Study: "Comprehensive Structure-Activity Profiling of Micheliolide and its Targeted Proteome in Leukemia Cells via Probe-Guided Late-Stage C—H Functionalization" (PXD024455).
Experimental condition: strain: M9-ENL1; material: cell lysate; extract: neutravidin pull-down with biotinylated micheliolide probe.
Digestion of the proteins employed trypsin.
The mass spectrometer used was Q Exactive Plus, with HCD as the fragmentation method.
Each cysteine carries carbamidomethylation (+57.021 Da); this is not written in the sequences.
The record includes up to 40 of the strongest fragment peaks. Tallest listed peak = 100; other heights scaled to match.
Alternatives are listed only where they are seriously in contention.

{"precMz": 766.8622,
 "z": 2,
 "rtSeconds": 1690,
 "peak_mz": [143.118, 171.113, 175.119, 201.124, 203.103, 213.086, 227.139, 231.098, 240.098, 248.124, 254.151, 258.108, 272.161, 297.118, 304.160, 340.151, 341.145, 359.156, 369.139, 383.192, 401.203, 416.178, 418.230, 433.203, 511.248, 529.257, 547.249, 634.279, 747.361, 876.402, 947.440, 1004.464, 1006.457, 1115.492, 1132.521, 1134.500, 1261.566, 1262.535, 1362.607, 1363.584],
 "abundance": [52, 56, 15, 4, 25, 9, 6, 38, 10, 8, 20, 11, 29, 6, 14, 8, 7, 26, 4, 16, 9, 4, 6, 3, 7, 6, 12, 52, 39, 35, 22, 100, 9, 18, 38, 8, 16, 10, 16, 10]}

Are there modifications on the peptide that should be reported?
Modifications to report: none.

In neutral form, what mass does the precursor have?
The m/z less the proton mass (1.00728), all multiplied by 2, is 1531.710 Da.

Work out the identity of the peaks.
a2: 143.118
b2: 171.113
y1: 175.119
internal-VT: 201.124
internal-TE-28: 203.103
internal-TE-18: 213.086
internal-TE: 231.098
internal-EQ-18: 240.098
b3-18: 254.151
internal-EQ: 258.108
b3: 272.161
y2: 304.160
internal-TEQ-18: 341.145
internal-TEQ: 359.156
b4-18: 383.192
b4: 401.203
y3-17: 416.178
y3: 433.203
b5-18: 511.248
b5: 529.257
y4: 547.249
y5: 634.279
y6: 747.361
y7: 876.402
y8: 947.440
y9: 1004.464
y10-17: 1115.492
y10: 1132.521
y11: 1261.566
y12: 1362.607

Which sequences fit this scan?
AVTEQGAELSNEER 99%

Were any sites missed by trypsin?
No missed sites.